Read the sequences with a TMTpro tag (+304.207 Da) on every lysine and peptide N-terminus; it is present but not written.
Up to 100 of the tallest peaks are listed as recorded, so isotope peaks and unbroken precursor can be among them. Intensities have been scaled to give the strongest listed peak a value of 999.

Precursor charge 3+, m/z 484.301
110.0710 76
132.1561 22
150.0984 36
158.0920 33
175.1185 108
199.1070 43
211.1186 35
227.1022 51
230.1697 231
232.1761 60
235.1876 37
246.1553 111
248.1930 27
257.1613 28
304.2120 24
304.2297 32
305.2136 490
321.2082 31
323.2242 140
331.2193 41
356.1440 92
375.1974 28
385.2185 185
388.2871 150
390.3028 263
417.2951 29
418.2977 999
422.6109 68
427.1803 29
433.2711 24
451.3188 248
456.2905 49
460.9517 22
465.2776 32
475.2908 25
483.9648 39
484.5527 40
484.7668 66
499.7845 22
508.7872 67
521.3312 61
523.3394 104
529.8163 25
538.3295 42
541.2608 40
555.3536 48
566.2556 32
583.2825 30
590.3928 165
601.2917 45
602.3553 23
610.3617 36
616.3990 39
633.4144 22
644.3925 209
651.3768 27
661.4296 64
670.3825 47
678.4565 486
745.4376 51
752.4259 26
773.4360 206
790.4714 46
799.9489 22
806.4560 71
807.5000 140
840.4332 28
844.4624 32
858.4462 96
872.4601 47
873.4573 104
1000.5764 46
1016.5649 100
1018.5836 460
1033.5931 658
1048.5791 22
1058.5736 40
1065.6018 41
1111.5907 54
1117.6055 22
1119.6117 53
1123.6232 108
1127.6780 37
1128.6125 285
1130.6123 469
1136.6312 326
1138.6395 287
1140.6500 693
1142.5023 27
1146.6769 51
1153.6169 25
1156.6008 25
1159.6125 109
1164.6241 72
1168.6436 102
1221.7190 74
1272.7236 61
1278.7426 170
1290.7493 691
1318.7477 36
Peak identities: 418.2977 b1, 1033.5931 y6, 305.2136 whole tag, 678.4565 y3, 390.3028 a1, 451.3188 y1, 644.3925 b3, 773.4360 b4, 590.3928 y2-NH3, 807.5000 y4, 1016.5649 y6-NH3, 356.1440 int(PEE), 508.7872 y6-NH3(2+), 661.4296 y3-NH3, 745.4376 a4, 790.4714 y4-NH3, 1000.5764 b6, 331.2193 y3-NH3(2+), 616.3990 a3, 583.2825 int(PEEAR), 427.1803 int(PEEA), 304.2120 y2(2+)
Leading candidate: LPEEARK
ID confidence: 95%
Chemical formula: C52[13C]14H113N13[15N]4O18 | Monoisotopic mass: 1449.8801 Da | Share of listed intensity explained: 38% | Observed mass: 1449.881 Da

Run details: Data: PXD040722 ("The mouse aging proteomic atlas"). The biological source of the sample is Mus musculus. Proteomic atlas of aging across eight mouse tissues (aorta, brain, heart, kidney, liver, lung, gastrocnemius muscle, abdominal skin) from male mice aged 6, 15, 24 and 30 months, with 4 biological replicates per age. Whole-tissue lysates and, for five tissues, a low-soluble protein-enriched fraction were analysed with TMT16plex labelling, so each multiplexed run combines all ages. Tissue pulverised in liquid nitrogen; whole-tissue lysate in Laemmli buffer or low-soluble fraction after SDS/water washes; S-Trap trypsin digestion, TMT16plex labelling, high-pH RP fractionation; nano-LC C18 on Orbitrap Fusion Lumos, positive DDA. The sample: strain: C57BL/6J; genotype: wild type; mixed in run: ages 6, 15, 24 and 30 months. Proteins were subjected to digestion with trypsin. MS used: Orbitrap Fusion Lumos.